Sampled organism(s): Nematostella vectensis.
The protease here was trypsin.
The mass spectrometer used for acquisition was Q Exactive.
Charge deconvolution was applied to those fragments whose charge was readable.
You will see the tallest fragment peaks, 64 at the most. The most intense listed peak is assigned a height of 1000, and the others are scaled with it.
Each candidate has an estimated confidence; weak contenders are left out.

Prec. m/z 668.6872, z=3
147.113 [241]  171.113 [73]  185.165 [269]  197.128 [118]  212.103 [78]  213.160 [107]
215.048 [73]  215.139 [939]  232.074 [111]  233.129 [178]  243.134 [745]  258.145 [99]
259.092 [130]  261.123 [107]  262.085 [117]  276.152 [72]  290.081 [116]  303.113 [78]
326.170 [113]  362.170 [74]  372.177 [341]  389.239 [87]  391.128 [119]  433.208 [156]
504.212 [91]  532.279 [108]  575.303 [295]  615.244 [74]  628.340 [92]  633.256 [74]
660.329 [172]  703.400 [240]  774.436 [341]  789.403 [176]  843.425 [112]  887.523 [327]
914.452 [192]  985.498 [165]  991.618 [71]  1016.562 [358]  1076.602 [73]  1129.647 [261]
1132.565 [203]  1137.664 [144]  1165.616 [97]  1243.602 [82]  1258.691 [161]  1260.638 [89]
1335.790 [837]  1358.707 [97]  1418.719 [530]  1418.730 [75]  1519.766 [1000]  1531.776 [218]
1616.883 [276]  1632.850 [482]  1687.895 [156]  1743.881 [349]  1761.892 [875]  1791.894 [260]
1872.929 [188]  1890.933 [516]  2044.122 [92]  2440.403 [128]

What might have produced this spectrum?
1. IVPYTAVQFAAYEEFKK | near certain, 99%

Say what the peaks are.
147.113 y1; 843.425 y6; 914.452 y7; 985.498 y8; 1132.565 y9; 1531.776 y13; 1791.894 y15; 213.160 b2; 1243.602 y10-NH3; 185.165 a2